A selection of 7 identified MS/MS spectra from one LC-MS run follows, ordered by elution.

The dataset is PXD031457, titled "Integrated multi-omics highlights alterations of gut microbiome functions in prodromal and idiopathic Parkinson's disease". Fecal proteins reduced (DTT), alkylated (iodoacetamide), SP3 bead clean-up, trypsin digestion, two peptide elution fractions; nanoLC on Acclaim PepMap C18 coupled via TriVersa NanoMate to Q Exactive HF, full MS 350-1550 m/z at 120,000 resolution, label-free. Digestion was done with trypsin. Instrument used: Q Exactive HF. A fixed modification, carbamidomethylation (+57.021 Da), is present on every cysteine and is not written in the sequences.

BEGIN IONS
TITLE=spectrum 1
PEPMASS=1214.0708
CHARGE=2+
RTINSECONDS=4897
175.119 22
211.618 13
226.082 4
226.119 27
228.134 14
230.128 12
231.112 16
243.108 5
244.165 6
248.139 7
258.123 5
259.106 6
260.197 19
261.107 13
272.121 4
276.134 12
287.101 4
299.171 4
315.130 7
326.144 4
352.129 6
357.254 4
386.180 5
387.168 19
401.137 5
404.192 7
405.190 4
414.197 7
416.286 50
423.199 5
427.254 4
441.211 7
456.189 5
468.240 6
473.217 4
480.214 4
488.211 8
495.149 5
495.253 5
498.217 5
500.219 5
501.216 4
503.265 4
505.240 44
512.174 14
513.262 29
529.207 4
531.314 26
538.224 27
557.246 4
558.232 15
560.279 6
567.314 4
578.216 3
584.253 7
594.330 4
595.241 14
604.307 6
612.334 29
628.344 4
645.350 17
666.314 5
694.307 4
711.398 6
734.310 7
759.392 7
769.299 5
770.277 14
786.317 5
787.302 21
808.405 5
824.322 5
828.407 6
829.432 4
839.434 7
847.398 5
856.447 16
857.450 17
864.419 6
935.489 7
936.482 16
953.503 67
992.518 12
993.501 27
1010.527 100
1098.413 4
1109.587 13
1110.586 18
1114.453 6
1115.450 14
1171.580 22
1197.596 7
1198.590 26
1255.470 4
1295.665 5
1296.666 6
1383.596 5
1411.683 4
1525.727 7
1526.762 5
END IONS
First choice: QFQNGNDVNDWVGPPNNN[Deamidated]GVIK
Confidence: 0.99
PTMs: deamidation on N18
Error: +0.8 ppm
Intensity explained: 50%
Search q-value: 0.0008
Measured neutral mass: 2426.127 Da
Fragment annotation:
m/z 243.108: QN internal
m/z 248.139: a2
m/z 258.123: b2-H2O
m/z 259.106: b2-NH3
m/z 260.197: y2
m/z 272.121: N[Deamidated]GV internal
m/z 276.134: b2
m/z 326.144: PNN internal
m/z 386.180: b3-H2O
m/z 387.168: b3-NH3
m/z 404.192: b3
m/z 416.286: y4
m/z 423.199: PPNN internal
m/z 500.219: b4-H2O
m/z 501.216: b4-NH3
m/z 531.314: y5
m/z 538.224: PPNNN[Deamidated] internal
m/z 557.246: b5-H2O
m/z 558.232: b5-NH3
m/z 645.350: y6
m/z 759.392: y7
m/z 786.317: b7-H2O
m/z 787.302: b7-NH3
m/z 839.434: y8-NH3
m/z 856.447: y8
m/z 857.450: y8 isotope
m/z 936.482: y9-NH3
m/z 953.503: y9
m/z 993.501: y10-NH3
m/z 1010.527: y10
m/z 1109.587: y11
m/z 1114.453: b10-H2O
m/z 1115.450: b10-NH3
m/z 1295.665: y12
m/z 1296.666: y12 isotope

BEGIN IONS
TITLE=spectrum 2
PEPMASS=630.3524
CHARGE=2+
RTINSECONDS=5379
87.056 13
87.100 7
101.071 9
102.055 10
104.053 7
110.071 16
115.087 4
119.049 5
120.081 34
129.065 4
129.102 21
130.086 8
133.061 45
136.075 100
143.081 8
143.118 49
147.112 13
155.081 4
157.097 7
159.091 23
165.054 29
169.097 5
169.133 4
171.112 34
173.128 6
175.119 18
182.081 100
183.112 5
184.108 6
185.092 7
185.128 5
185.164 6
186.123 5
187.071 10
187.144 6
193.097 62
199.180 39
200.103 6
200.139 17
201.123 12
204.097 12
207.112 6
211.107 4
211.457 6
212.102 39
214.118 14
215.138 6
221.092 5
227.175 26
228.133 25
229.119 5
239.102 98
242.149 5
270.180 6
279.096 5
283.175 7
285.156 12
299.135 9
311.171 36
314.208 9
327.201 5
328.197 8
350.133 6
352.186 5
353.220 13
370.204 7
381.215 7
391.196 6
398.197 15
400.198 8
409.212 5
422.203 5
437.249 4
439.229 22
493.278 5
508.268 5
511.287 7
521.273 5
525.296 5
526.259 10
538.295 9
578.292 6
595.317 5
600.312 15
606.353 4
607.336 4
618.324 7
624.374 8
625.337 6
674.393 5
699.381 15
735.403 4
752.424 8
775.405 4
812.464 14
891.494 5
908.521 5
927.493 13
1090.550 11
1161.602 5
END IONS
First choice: LLSPNVQVGIGY
Confidence: 0.99
PTMs: none
Error: -1.5 ppm
Intensity explained: 42%
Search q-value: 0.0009
Measured neutral mass: 1258.690 Da
Fragment annotation:
m/z 87.056: imm(N)
m/z 101.071: imm(Q)
m/z 136.075: imm(Y)
m/z 182.081: y1
m/z 199.180: a2
m/z 221.092: y2-H2O
m/z 227.175: b2
m/z 228.133: GIG internal
m/z 239.102: y2
m/z 270.180: VGI internal
m/z 285.156: QVG internal
m/z 299.135: SPN internal
m/z 311.171: PNV internal
m/z 314.208: b3
m/z 327.201: VQV internal
m/z 352.186: y3
m/z 391.196: y4-H2O
m/z 409.212: y4
m/z 439.229: PNVQ internal
m/z 508.268: y5
m/z 525.296: b5
m/z 538.295: PNVQV internal
m/z 595.317: PNVQVG internal
m/z 606.353: b6-H2O
m/z 607.336: b6-NH3
m/z 624.374: b6
m/z 735.403: y7
m/z 752.424: b7
m/z 891.494: b9-NH3
m/z 908.521: b9

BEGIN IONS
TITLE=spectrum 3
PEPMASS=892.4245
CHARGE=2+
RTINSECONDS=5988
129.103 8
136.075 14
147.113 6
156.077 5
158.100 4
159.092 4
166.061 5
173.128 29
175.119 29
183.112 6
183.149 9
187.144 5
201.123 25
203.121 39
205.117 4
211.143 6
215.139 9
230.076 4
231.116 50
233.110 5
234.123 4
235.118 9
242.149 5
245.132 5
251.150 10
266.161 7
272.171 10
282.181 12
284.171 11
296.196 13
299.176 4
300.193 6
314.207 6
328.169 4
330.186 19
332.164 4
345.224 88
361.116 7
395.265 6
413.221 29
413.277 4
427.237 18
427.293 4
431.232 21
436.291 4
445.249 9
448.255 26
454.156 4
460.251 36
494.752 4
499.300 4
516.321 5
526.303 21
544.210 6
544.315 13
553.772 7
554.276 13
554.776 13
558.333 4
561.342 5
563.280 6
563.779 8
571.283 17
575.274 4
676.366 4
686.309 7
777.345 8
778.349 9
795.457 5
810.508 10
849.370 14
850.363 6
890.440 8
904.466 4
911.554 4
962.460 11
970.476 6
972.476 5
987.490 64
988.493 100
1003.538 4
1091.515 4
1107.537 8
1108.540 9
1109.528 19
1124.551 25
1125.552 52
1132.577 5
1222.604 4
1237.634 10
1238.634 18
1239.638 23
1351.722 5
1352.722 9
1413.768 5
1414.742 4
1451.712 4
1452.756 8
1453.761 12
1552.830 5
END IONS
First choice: SLMDNLFIYDGTEHK picked at isotope +1
Confidence: 0.99
PTMs: none
Intensity explained: 17%
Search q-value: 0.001
Measured neutral mass: 1782.834 Da (M+1 peak)
Fragment annotation:
m/z 129.103: y1-H2O
m/z 136.075: imm(Y)
m/z 147.113: y1
m/z 173.128: a2
m/z 183.112: b2-H2O
m/z 201.123: b2
m/z 266.161: y2-H2O
m/z 284.171: y2
m/z 332.164: b3
m/z 413.221: y3
m/z 544.210: b5-NH3
m/z 571.283: y5
m/z 686.309: y6
m/z 849.370: y7
m/z 962.460: y8
m/z 1091.515: y9-H2O
m/z 1109.528: y9
m/z 1222.604: y10

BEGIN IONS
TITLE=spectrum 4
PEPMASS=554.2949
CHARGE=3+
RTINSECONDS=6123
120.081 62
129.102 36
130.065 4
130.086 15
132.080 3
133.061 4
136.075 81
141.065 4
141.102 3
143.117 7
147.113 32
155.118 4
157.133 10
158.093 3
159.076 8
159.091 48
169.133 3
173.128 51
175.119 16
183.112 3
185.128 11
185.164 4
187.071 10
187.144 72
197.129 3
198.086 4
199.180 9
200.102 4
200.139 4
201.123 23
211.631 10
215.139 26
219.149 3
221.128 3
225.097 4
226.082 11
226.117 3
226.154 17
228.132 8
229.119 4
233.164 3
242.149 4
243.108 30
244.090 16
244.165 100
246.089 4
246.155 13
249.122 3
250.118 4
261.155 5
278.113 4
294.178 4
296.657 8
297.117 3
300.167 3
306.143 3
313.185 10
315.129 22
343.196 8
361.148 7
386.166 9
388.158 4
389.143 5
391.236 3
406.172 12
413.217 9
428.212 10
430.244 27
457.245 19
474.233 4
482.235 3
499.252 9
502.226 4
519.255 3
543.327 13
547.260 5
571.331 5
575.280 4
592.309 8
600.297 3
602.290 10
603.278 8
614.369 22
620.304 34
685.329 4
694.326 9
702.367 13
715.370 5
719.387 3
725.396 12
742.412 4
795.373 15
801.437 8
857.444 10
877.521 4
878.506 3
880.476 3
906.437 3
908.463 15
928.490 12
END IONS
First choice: TIQNYLADQALWPK
Confidence: 0.99
PTMs: none
Error: +0.5 ppm
Intensity explained: 64%
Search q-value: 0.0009
Measured neutral mass: 1659.863 Da
Fragment annotation:
m/z 129.102: y1-H2O
m/z 130.086: y1-NH3
m/z 136.075: imm(Y)
m/z 147.113: y1
m/z 157.133: LA-CO internal
m/z 159.076: AD-CO internal
m/z 159.091: imm(W)
m/z 185.128: LA internal
m/z 187.071: AD internal
m/z 187.144: a2
m/z 197.129: b2-H2O
m/z 200.102: QA internal
m/z 215.139: b2
m/z 226.154: y2-H2O
m/z 242.149: IQ internal
m/z 243.108: QN internal
m/z 244.090: DQ internal
m/z 244.165: y2
m/z 250.118: NY-CO internal
m/z 278.113: NY internal
m/z 313.185: QAL internal
m/z 315.129: ADQ internal
m/z 343.196: b3
m/z 386.166: ADQA internal
m/z 406.172: QNY internal
m/z 413.217: y3-NH3
m/z 428.212: LADQ internal
m/z 430.244: y3
m/z 457.245: b4
m/z 519.255: IQNY internal
m/z 543.327: y4
m/z 592.309: a5
m/z 602.290: b5-H2O
m/z 603.278: b5-NH3
m/z 614.369: y5
m/z 620.304: b5
m/z 715.370: b6-H2O
m/z 725.396: y6-NH3
m/z 742.412: y6
m/z 857.444: y7
m/z 928.490: y8

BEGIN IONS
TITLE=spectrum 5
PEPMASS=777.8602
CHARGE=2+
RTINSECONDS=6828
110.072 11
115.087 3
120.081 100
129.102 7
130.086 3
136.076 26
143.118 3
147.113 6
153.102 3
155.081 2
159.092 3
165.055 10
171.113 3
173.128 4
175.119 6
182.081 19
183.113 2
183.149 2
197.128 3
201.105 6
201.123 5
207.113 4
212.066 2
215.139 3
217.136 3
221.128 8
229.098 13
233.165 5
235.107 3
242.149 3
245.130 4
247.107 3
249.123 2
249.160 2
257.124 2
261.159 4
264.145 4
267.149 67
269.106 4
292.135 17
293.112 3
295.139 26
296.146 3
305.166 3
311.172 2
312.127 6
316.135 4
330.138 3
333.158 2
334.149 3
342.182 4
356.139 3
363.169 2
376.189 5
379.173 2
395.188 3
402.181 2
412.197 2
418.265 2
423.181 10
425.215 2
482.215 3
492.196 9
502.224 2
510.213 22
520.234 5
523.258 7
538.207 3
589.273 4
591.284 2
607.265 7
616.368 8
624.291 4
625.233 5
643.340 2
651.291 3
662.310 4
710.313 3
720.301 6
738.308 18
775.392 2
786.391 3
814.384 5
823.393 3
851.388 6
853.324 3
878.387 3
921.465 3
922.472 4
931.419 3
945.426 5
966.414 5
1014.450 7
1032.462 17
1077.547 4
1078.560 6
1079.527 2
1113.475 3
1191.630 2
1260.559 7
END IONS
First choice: FFLDPGHMSPMLY
Confidence: 0.99
PTMs: none
Error: +0.7 ppm
Intensity explained: 55%
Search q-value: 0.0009
Measured neutral mass: 1553.706 Da
Fragment annotation:
m/z 110.072: imm(H)
m/z 120.081: imm(F)
m/z 136.076: imm(Y)
m/z 155.081: PG internal
m/z 182.081: y1
m/z 217.136: ML-CO internal
m/z 233.165: FL-CO internal
m/z 245.130: ML internal
m/z 261.159: FL internal
m/z 267.149: a2
m/z 269.106: HM internal
m/z 295.139: b2
m/z 316.135: MSP internal
m/z 342.182: PML internal
m/z 356.139: HMS internal
m/z 376.189: FLD internal
m/z 423.181: PGHM internal
m/z 510.213: PGHMS internal
m/z 523.258: b4
m/z 607.265: PGHMSP internal
m/z 786.391: a7
m/z 814.384: b7
m/z 878.387: y7
m/z 945.426: b8
m/z 1014.450: b9-H2O
m/z 1032.462: b9
m/z 1260.559: b11

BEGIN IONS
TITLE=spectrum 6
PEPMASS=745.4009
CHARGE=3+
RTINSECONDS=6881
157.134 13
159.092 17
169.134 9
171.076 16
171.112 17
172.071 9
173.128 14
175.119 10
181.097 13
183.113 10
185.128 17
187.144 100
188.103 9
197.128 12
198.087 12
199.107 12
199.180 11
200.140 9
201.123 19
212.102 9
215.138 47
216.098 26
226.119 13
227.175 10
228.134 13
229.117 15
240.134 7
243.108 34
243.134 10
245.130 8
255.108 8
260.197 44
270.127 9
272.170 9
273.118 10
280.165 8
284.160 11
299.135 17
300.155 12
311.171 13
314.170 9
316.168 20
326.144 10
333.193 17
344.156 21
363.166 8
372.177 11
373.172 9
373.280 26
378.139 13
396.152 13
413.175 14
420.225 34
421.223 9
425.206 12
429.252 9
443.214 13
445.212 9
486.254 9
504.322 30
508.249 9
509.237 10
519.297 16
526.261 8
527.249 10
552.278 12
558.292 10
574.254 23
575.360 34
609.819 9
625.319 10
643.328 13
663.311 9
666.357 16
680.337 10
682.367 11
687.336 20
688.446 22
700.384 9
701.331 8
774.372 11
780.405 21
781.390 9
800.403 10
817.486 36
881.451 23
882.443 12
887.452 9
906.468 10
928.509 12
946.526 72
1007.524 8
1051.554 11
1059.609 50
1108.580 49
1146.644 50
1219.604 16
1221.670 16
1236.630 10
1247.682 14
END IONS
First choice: TIIGSVEPTVQGGLTNFVSWK picked at isotope +1
Confidence: 0.99
PTMs: none
Intensity explained: 31%
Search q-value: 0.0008
Measured neutral mass: 2233.181 Da (M+1 peak)
Fragment annotation:
m/z 159.092: imm(W)
m/z 187.144: a2
m/z 197.128: b2-H2O
m/z 215.138: b2
m/z 228.134: GGL internal
m/z 243.108: QGG internal
m/z 316.168: y2-NH3
m/z 333.193: y2
m/z 363.166: TNF internal
m/z 373.172: GSVE internal
m/z 420.225: y3
m/z 519.297: y4
m/z 609.819: y11-H2O 2+
m/z 666.357: y5
m/z 682.367: b7-H2O
m/z 700.384: b7
m/z 780.405: y6
m/z 881.451: y7
m/z 1051.554: y9
m/z 1108.580: y10
m/z 1219.604: y11-NH3
m/z 1221.670: b13-H2O
m/z 1236.630: y11

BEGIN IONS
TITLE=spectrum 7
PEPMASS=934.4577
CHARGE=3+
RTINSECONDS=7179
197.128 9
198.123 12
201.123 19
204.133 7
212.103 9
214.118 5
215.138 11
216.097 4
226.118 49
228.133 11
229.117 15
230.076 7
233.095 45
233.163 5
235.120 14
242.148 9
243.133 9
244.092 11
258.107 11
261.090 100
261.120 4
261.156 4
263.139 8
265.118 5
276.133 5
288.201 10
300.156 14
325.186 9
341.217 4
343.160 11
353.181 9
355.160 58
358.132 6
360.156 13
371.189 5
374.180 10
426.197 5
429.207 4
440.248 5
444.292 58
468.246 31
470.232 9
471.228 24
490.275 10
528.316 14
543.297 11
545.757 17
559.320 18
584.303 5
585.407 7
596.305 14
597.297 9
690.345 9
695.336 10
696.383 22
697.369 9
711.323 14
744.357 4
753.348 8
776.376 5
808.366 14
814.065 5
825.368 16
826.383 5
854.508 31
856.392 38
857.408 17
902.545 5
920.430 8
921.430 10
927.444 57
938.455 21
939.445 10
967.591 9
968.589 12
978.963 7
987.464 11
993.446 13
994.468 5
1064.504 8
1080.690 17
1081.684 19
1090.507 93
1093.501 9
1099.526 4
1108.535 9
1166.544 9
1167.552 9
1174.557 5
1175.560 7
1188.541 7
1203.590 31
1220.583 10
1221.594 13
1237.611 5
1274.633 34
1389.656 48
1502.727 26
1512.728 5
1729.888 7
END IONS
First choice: MEVPQEIQDNLIDAIYACHDGVLR picked at isotope +2
Confidence: 0.90
Could also be: MEVPQEIQDN[Deamidated]LIDAIYACHDGVLR picked at isotope +1 (0.05)
PTMs: only the fixed ones
Intensity explained: 50%
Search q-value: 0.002
Measured neutral mass: 2800.351 Da (M+2 peak)
Fragment annotation (best match):
m/z 233.095: a2
m/z 261.090: b2
m/z 288.201: y2
m/z 300.156: IDA internal
m/z 325.186: VPQ internal
m/z 341.217: NLI internal
m/z 343.160: DNL internal
m/z 353.181: QEI-H2O internal
m/z 355.160: PQE internal
m/z 360.156: b3
m/z 371.189: QEI internal
m/z 444.292: y4
m/z 468.246: PQEI internal
m/z 545.757: y9 2+
m/z 559.320: y5
m/z 596.305: PQEIQ internal
m/z 695.336: y12 2+
m/z 696.383: y6
m/z 814.065: y21 3+
m/z 927.444: y8
m/z 1090.507: y9
m/z 1099.526: y19-NH3 2+
m/z 1203.590: y10
m/z 1220.583: y21 2+
m/z 1274.633: y11
m/z 1389.656: y12
m/z 1502.727: y13
m/z 1729.888: y15